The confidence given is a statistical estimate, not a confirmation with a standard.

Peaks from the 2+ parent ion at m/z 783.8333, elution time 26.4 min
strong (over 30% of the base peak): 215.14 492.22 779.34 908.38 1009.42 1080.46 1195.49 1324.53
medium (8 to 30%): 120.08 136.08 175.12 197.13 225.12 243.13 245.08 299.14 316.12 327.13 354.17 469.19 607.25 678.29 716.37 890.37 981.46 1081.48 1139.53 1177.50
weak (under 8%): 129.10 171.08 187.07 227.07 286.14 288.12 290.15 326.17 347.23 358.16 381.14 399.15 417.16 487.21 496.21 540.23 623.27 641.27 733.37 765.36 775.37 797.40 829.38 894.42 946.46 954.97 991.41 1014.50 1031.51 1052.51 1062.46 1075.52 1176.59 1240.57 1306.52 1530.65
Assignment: ELEDATETADAMN[Deamidated]R (near certain)
PTMs: deamidation on N13; Monoisotopic mass: 1565.6515 Da; Explained intensity: 72%; Bond coverage: 11 of 13; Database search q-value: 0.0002; Observed mass: 1565.652 Da; Stretches of unproven order: E1-L2, A11-M12
Annotated peaks:
175.12: y1
187.07: int(DA)
215.14: a2
225.12: b2-H2O
227.07: int(ED-H2O)
243.13: b2
245.08: int(ED)
288.12: int(DAT)
290.15: y2
316.12: int(EDA)
354.17: b3-H2O
358.16: int(LED)
417.16: int(EDAT)
469.19: b4-H2O
487.21: b4
492.22: y4
496.21: y9-H2O^2
540.23: b5-H2O
607.25: y5
641.27: b6-H2O
678.29: y6
779.34: y7
890.37: y8-H2O
908.38: y8
991.41: y9-H2O
1009.42: y9
1062.46: y10-H2O
1080.46: y10
1195.49: y11
1306.52: y12-H2O
1324.53: y12

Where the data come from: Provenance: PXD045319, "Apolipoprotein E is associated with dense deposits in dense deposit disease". The sample derives from Homo sapiens. Conditions of this sample: material: laser-microdissected glomeruli (FFPE kidney biopsy). Digest: trypsin.